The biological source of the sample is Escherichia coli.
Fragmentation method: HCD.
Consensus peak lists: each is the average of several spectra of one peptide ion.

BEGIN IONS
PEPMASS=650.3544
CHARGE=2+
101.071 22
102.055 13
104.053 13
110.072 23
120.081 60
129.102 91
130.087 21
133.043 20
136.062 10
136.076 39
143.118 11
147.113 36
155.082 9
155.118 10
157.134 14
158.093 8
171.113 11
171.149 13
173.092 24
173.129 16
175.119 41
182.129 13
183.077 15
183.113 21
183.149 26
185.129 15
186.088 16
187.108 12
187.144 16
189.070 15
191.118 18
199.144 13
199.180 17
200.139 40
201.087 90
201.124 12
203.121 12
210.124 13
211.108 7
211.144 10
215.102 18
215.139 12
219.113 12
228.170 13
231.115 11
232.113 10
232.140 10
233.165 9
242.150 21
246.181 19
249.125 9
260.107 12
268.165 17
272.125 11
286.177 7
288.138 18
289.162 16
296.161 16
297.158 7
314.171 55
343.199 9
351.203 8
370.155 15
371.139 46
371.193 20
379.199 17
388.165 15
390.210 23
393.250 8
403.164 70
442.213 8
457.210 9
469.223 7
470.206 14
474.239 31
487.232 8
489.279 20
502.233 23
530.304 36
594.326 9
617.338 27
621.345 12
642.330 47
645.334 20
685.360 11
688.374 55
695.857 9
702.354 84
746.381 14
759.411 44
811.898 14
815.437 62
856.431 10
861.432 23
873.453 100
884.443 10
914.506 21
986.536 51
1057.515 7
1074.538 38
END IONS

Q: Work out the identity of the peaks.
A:
- immonium Q, 101.071
- a1, 102.055
- y1-NH3, 158.093
- a2, 173.092
- y1, 175.119
- b2-H2O, 183.077
- b2, 201.087
- y2, 232.140
- a3, 286.177
- y3, 289.162
- b3-H2O, 296.161
- b3-H2O isotope, 297.158
- b3, 314.171
- y4, 390.210
- y5, 489.279
- b6-H2O, 594.326
- y6, 617.338
- y7, 688.374
- y8, 759.411
- y9-NH3, 856.431
- y9, 873.453
- y10, 986.536

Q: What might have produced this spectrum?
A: EAIINAAQVTGGR
P(correct): 99%

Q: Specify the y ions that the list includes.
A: y1, y2, y3, y4, y5, y6, y7, y8, y9 and y10.